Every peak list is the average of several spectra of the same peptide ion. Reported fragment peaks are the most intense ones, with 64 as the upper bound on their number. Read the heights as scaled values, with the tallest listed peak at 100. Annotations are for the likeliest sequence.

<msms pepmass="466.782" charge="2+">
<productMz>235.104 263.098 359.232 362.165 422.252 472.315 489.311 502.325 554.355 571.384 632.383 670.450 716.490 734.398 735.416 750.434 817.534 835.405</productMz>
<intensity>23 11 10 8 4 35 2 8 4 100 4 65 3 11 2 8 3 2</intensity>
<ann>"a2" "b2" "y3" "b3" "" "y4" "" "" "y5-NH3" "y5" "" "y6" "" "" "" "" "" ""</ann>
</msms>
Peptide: DFVVLIAR
Probability correct: 0.99
PTMs: none; Elemental formula: C44H73N11O11; Intensity explained: 84%; Cleavages seen: 4 of 7; Order not shown by the fragments: D1-F2, I6-R8

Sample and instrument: The sample under study is from Zea mays. Fragmentation used: CID.